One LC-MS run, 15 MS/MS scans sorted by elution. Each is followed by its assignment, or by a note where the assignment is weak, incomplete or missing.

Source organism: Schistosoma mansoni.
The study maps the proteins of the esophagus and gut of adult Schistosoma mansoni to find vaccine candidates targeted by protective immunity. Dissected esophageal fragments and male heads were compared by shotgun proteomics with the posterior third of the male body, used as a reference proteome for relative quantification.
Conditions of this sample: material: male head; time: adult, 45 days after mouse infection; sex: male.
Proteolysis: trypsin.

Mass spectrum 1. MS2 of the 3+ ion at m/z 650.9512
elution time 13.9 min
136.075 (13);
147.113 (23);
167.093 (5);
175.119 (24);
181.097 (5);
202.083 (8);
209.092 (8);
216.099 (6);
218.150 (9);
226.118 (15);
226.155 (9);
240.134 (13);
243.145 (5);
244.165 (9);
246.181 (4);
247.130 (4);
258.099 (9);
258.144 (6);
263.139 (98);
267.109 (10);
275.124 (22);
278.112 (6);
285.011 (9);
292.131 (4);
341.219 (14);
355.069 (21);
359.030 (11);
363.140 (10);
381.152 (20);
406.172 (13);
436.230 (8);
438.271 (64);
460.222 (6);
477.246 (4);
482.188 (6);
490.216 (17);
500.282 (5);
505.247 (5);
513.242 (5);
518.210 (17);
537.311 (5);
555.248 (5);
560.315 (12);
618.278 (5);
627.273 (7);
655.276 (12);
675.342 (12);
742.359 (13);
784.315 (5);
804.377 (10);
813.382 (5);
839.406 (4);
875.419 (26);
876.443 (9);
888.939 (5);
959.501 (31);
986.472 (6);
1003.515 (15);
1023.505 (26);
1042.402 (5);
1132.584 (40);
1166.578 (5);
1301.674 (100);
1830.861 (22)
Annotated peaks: 216.099 = a2; 263.139 = y2; 363.140 = b3-H2O; 381.152 = b3; 490.216 = a4; 518.210 = b4; 627.273 = a5; 655.276 = b5; 784.315 = b6; 1042.402 = b8
Putative IDs:
1. NEHHHEEEM[Oxidation]KENKPF	0.85
2. other	0.15
Elemental formula: C82H119N25O29S
Residues the ladder does not order: N1-H3, M9-K13, P14-F15

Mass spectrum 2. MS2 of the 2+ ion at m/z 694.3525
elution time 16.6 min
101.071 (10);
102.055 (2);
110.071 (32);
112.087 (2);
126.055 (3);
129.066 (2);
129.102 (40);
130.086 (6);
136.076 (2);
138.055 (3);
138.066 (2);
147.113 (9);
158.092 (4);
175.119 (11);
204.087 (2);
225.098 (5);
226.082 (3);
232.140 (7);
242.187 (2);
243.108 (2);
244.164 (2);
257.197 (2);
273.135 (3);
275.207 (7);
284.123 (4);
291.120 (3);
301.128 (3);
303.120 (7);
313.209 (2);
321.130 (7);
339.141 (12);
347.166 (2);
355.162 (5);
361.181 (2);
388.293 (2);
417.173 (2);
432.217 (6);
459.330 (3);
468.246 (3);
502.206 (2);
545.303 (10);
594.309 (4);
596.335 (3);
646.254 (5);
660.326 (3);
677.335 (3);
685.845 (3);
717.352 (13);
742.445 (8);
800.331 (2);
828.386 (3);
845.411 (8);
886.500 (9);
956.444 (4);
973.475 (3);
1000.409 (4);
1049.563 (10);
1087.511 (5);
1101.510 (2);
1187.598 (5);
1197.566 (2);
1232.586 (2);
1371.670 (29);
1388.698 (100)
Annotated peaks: 102.055 = imm(E); 110.071 = imm(H); 129.102 = y1-H2O; 130.086 = y1-NH3; 136.076 = imm(Y); 147.113 = y1; 257.197 = y2-H2O; 275.207 = y2; 284.123 = internal PGE; 321.130 = b3-H2O; 339.141 = b3; 355.162 = internal PGEA; 388.293 = y3; 459.330 = y4; 468.246 = internal PGEAL; 502.206 = b4; 646.254 = b6; 685.845 = precursor-NH3^2+; 742.445 = y7; 800.331 = b8; 886.500 = y9; 1000.409 = b10; 1049.563 = y10
Putative IDs:
1. NSHYGSPGEALKK	0.75
2. other	0.25

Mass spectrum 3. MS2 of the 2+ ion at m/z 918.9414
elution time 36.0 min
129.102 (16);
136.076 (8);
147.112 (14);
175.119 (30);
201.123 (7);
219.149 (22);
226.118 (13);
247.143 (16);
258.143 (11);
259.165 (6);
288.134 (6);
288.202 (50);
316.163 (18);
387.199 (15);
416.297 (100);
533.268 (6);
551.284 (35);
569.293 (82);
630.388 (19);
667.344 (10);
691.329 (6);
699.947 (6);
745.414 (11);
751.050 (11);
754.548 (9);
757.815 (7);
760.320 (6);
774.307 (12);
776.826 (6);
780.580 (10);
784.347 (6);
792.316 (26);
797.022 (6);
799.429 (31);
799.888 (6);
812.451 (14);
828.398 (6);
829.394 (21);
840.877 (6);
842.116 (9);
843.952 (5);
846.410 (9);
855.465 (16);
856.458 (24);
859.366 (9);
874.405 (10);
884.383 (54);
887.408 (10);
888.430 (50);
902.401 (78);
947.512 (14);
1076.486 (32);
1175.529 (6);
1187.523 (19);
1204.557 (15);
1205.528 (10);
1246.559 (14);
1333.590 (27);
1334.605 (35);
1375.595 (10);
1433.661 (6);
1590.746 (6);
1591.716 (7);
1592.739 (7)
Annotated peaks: 129.102 = y1-H2O; 147.112 = y1; 219.149 = a2; 247.143 = b2; 258.143 = y2-H2O; 316.163 = b3-H2O; 387.199 = b4-H2O; 828.398 = y8-H2O; 829.394 = y8-NH3; 846.410 = y8; 1076.486 = y10; 1187.523 = y11-NH3; 1204.557 = y11; 1333.590 = y12; 1334.605 = y12 13C; 1590.746 = y15
Putative IDs:
1. VFSAVEQTEGN[Deamidated]RGNAEK	0.65
2. VFSAVEQTEGNRGN[Deamidated]AEK	0.15
3. other	0.20

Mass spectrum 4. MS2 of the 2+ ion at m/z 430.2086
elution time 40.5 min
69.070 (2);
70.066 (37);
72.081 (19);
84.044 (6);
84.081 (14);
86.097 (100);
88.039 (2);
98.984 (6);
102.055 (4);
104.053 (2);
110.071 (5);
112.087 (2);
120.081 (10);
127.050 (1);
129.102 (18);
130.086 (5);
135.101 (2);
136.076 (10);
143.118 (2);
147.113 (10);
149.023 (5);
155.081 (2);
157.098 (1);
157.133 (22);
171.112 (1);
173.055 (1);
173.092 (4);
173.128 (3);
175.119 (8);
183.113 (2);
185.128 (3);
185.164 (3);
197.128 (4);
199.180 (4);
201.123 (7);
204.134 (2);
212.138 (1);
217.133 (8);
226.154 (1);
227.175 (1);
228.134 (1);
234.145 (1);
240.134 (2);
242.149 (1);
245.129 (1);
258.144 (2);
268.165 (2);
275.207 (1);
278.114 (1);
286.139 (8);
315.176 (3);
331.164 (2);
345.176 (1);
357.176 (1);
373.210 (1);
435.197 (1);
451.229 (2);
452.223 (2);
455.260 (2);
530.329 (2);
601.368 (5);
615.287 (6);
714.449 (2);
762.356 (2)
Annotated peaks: 70.066 = imm(P); 112.087 = imm(R-NH3); 120.081 = imm(F); 136.076 = imm(Y); 175.119 = y1; 217.133 = a2; 245.129 = b2; 278.114 = internal YGG; 435.197 = y4-NH3; 452.223 = y4; 615.287 = y5; 762.356 = y6
Putative IDs:
1. PFYGGYR	0.55
2. other	0.45

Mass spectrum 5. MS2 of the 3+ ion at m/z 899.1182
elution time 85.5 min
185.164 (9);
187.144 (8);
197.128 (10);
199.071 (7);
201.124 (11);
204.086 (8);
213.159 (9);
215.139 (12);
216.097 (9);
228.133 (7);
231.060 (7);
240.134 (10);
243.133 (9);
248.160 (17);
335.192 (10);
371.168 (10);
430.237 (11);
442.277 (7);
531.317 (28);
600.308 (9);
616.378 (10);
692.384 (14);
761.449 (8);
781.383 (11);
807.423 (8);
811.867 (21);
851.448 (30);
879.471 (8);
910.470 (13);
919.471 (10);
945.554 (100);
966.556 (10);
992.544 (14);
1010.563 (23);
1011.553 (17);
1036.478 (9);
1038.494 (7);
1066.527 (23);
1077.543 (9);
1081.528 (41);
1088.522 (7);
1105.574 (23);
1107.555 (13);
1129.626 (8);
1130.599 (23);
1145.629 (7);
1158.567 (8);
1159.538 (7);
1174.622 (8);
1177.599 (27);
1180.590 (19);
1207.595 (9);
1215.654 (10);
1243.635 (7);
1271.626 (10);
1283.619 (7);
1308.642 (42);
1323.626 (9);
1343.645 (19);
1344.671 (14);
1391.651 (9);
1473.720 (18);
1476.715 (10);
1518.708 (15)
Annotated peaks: 248.160 = y2; 600.308 = b5; 692.384 = y6; 879.471 = b8-H2O; 992.544 = b9-H2O; 1010.563 = b9; 1105.574 = y10; 1243.635 = b11-NH3; 1344.671 = b12-NH3; 1476.715 = b13
Putative IDs:
1. EQSVRPVTIYSTN[Deamidated]NPTTNTTIETK	0.35
2. EQSVRPVTIYSTNN[Deamidated]PTTNTTIETK	0.20
3. other	0.45

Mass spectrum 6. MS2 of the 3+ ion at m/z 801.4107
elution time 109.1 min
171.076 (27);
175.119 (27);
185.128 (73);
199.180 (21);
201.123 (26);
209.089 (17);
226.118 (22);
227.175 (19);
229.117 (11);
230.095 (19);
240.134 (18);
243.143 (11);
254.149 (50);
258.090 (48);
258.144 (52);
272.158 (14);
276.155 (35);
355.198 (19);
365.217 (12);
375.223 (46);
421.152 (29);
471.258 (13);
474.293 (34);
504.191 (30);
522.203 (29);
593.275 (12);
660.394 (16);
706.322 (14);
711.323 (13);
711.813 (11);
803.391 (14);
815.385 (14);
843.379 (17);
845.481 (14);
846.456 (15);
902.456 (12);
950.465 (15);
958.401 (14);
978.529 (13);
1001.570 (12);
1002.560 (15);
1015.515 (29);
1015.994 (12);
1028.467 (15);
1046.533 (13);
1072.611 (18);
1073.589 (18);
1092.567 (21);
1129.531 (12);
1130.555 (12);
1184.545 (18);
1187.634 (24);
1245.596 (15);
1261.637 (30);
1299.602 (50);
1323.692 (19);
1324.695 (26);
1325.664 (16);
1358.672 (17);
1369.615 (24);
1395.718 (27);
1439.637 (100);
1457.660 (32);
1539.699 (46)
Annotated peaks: 185.128 = b2; 254.149 = b3-H2O; 258.144 = y2-H2O; 272.158 = b3; 276.155 = y2; 355.198 = b4-H2O; 375.223 = y3; 421.152 = internal PC[Carbamidomethyl]Y; 474.293 = y4; 522.203 = internal TPC[Carbamidomethyl]Y; 660.394 = y6; 706.322 = internal PC[Carbamidomethyl]YTIA; 846.456 = y8; 1002.560 = y10; 1015.515 = y19^2+; 1073.589 = y11; 1187.634 = y12; 1324.695 = y13; 1395.718 = y14; 1457.660 = b14; 1539.699 = b15-NH3
Putative IDs:
1. ALSTPC[Carbamidomethyl]YTIAHNAGVN[Deamidated]ASVVVEK	0.65
2. ALSTPC[Carbamidomethyl]YTIAHN[Deamidated]AGVNASVVVEK	0.25

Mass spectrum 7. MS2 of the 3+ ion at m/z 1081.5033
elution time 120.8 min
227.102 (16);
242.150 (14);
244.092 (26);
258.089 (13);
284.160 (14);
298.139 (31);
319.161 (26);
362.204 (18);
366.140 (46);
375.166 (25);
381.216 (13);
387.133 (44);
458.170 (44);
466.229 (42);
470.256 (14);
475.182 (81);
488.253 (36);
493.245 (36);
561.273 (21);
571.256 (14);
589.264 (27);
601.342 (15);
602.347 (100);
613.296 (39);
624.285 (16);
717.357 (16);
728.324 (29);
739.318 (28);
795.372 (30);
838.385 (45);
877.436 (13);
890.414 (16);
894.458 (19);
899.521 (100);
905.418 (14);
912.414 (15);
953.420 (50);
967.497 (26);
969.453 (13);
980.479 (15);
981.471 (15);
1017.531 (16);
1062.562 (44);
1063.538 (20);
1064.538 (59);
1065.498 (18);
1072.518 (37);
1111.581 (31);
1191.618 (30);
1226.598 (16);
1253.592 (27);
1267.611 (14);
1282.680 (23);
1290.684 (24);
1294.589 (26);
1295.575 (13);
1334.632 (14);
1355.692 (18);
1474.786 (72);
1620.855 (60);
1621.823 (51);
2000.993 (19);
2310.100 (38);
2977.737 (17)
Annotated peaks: 298.139 = b5^2+; 739.318 = y6; 795.372 = b7; 838.385 = y7; 953.420 = y8; 1294.589 = y11; 1295.575 = b12-H2O
Putative IDs:
1. NTQHNSISENSTLSTNAFNNIDVNSDEFK with an M+2 precursor	0.50
2. other	0.50

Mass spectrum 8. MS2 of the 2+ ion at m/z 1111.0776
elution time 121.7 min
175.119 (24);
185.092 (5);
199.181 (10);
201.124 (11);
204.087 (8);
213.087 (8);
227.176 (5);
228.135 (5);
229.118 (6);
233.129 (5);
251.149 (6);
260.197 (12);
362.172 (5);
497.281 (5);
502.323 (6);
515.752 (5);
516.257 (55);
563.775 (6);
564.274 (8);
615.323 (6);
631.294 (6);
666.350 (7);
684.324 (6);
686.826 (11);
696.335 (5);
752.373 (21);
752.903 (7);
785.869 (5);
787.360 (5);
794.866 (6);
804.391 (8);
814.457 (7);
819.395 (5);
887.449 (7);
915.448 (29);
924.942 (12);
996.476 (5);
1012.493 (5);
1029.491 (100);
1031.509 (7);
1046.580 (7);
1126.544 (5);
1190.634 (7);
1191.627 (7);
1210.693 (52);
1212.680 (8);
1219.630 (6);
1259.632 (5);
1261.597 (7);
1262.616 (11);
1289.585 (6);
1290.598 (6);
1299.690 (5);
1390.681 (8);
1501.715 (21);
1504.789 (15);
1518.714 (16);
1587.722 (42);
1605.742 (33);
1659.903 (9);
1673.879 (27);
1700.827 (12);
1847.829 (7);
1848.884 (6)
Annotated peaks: 199.181 = internal II-CO; 201.124 = internal SI; 227.176 = internal II; 260.197 = y2; 362.172 = internal FDV; 502.323 = y4; 516.257 = b4; 563.775 = b9^2+; 564.274 = b9^2+ 13C; 615.323 = b5; 686.826 = b11-H2O^2+; 794.866 = b13-NH3^2+; 887.449 = a7; 915.448 = b7; 1029.491 = b8; 1126.544 = b9; 1518.714 = b12; 1587.722 = b13-H2O; 1605.742 = b13; 1700.827 = b14-H2O
Putative IDs:
1. RPFDVHYNPYTQSIEIIK with an M+1 precursor	0.99
Elemental formula: C103H154N26O29
Residues the ladder does not order: R1-D4, H6-Y7, Y10-Q12, E15-I16, I17-K18

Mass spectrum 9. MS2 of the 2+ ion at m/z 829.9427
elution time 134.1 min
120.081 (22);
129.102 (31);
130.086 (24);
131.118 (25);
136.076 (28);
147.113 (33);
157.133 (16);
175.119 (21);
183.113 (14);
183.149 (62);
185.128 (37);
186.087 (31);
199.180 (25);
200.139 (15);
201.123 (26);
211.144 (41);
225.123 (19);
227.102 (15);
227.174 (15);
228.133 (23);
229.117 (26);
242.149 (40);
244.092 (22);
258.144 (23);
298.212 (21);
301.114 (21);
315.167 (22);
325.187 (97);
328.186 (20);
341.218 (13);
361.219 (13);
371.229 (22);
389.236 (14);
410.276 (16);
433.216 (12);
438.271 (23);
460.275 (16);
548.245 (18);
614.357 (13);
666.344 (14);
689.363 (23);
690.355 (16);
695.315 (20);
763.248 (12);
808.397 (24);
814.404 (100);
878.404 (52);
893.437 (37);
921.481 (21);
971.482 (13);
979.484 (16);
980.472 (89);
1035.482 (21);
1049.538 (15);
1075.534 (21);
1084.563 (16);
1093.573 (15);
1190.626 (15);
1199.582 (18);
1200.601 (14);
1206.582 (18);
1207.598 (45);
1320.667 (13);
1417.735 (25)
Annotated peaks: 120.081 = imm(F); 129.102 = y1-H2O; 130.086 = y1-NH3; 147.113 = y1; 225.123 = b2-NH3; 242.149 = b2; 258.144 = internal ISG; 301.114 = internal NAD; 315.167 = internal NIS; 325.187 = internal PLN; 341.218 = internal LNI; 371.229 = y3-H2O; 389.236 = y3; 438.271 = internal PLNI; 893.437 = y8; 980.472 = y9; 1075.534 = y10-H2O; 1084.563 = b10; 1093.573 = y10; 1207.598 = y11; 1320.667 = y12; 1417.735 = y13
Putative IDs:
1. IQPLNISGFNADQ[Deamidated]LK	0.75
2. IQPLNISGFN[Deamidated]ADQLK	0.20

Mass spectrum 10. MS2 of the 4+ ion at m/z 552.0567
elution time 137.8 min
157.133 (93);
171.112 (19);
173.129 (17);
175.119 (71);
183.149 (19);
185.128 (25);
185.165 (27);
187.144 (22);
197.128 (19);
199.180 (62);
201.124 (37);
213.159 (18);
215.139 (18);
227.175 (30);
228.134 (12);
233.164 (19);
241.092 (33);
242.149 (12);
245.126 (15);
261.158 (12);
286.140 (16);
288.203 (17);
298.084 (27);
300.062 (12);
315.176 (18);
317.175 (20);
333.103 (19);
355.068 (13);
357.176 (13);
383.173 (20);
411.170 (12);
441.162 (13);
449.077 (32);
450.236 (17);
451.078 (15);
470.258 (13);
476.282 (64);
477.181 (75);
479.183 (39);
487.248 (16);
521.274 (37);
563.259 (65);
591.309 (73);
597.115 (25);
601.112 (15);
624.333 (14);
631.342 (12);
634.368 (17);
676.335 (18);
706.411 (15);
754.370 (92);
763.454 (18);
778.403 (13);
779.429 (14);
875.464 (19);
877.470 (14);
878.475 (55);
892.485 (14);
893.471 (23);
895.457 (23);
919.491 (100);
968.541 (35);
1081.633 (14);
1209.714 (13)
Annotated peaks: 175.119 = y1; 245.126 = y2-NH3; 470.258 = internal ELIN; 476.282 = y4; 591.309 = y5; 754.370 = y6; 1081.633 = b9
Putative IDs:
1. KKQELINNLQQIYDTISR with an M+1 precursor	0.90
Elemental formula: C96H162N28O31
Residues the ladder does not order: K1-L9, Q10-I12, T15-S17

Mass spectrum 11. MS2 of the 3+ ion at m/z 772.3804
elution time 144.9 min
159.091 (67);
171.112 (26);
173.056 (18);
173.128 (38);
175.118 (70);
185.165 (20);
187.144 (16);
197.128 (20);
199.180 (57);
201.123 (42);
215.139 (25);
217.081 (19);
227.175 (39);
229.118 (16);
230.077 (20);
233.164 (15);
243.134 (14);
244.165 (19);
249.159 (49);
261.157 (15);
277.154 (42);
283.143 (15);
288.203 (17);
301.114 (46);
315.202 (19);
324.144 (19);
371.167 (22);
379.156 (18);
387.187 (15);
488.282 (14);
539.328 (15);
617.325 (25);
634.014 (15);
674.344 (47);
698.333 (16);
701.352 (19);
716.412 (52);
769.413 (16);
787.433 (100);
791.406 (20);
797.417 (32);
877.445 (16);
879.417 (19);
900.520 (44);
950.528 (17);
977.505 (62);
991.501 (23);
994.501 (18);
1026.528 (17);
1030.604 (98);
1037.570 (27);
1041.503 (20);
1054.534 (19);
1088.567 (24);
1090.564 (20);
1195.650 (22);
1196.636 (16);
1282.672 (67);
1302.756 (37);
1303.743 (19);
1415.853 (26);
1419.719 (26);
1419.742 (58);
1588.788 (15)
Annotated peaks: nothing assigned
Putative IDs: no reliable match

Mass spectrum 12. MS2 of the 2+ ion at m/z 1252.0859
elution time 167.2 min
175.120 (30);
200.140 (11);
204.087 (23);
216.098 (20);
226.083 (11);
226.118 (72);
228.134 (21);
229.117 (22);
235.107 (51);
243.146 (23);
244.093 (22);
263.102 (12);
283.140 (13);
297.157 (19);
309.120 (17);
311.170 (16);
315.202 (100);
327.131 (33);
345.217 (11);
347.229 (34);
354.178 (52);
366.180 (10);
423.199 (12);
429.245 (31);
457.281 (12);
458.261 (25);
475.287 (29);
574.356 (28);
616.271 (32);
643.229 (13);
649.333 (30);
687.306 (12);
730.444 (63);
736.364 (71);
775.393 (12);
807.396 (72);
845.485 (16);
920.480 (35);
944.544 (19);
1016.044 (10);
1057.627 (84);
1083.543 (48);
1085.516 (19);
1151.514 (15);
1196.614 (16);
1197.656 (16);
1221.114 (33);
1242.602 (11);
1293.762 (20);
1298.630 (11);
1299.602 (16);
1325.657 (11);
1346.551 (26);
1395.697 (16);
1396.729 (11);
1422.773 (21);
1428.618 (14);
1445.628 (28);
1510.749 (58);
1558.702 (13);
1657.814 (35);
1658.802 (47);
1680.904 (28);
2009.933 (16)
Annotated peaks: 200.140 = y2-H2O; 216.098 = internal ASG; 235.107 = a2; 263.102 = b2; 283.140 = internal NPA; 315.202 = y3; 327.131 = internal NDP; 354.178 = internal PQQ; 429.245 = y4; 616.271 = internal PQQFD; 649.333 = y6; 687.306 = internal PQQFDA; 736.364 = y7; 807.396 = y8; 920.480 = y9; 1083.543 = y10; 1510.749 = y14; 1657.814 = y15
Putative IDs:
1. DFNDPQQFDAQLYLASGYNPAK with an M+1 precursor	0.95
Elemental formula: C113H160N28O37
Residues the ladder does not order: D1-F2, N3-Q7, D9-L12, G17-Y18, P20-K22

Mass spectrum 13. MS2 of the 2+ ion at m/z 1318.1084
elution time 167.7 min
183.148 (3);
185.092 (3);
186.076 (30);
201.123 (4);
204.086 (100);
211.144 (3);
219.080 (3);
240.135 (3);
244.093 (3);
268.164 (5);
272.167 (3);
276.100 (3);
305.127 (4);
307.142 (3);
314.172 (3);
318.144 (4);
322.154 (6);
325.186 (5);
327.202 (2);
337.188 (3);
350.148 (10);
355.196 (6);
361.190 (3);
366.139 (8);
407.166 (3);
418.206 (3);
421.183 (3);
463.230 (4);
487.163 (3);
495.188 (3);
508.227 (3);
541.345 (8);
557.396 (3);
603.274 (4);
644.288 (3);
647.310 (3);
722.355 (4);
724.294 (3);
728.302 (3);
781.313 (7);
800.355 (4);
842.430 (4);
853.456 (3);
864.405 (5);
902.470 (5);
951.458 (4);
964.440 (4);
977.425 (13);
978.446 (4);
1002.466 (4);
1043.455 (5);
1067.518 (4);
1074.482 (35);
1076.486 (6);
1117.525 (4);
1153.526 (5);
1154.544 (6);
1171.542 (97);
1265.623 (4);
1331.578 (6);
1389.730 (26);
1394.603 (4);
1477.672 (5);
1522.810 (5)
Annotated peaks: 268.164 = internal LPG; 307.142 = y2; 322.154 = a2; 325.186 = internal PIN; 350.148 = b2; 355.196 = internal PGIS; 421.183 = y3; 463.230 = b3; 508.227 = y4; 724.294 = y6; 781.313 = y7; 977.425 = y9; 1074.482 = y10; 1153.526 = y11-H2O; 1171.542 = y11; 1331.578 = y12
Putative IDs:
1. WYLPGISPINYC[Carbamidomethyl]PPPVGSESNC[Carbamidomethyl]K	0.99
Elemental formula: C119H175N29O35S2
Residues the ladder does not order: W1-Y2, P4-Y11, P15-V16, S18-E19, C22-K23

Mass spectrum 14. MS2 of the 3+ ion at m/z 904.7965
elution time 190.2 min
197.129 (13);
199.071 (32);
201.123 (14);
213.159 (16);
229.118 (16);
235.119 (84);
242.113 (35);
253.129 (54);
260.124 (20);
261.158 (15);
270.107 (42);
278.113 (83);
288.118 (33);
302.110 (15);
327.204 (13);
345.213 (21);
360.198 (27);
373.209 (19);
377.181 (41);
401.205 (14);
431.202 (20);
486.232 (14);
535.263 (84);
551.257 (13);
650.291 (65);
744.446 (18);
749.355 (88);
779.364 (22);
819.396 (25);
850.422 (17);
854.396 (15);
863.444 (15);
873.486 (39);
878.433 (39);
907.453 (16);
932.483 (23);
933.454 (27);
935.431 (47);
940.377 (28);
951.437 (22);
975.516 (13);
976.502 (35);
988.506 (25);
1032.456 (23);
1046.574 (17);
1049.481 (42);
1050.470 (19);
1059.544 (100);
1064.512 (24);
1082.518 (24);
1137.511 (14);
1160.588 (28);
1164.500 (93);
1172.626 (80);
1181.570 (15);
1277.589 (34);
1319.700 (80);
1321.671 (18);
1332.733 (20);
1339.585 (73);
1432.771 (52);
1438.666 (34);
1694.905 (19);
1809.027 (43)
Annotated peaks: 199.071 = b2-H2O; 260.124 = a3; 270.107 = b3-H2O; 288.118 = b3; 360.198 = y3; 373.209 = a4; 401.205 = b4; 863.444 = y7; 1332.733 = y12; 1694.905 = y15
Putative IDs:
1. DTALIQFNDPHQALTALQFLN[Deamidated]GQR	0.60
2. DTALIQFNDPHQALTALQ[Deamidated]FLNGQR	0.05
3. other	0.35

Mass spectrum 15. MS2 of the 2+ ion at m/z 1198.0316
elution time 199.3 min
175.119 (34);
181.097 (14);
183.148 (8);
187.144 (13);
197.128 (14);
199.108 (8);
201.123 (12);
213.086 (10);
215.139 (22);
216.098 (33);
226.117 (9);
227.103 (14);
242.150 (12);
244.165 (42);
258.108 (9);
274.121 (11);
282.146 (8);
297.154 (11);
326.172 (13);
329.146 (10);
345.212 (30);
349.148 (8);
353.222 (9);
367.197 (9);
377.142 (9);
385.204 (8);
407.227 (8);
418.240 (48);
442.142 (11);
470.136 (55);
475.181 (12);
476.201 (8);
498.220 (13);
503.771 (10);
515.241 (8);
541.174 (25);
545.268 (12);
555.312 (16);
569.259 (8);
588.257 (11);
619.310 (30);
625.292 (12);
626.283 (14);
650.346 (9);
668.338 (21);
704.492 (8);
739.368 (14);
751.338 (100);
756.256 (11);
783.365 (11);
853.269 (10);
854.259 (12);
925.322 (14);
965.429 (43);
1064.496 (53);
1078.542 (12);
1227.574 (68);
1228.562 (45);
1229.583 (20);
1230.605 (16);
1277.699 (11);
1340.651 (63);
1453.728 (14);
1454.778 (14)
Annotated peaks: 175.119 = y1; 216.098 = internal NT; 349.148 = internal YAN; 418.240 = y3; 442.142 = a3; 470.136 = b3; 541.174 = b4; 751.338 = y6; 756.256 = b6; 853.269 = b7-H2O; 854.259 = b7-NH3; 965.429 = y8; 1064.496 = y9; 1227.574 = y10; 1340.651 = y11; 1453.728 = y12
Putative IDs:
1. C[Pyro-carbamidomethyl]YYANTDAIIYVVDSMDKDR	0.70
2. other	0.30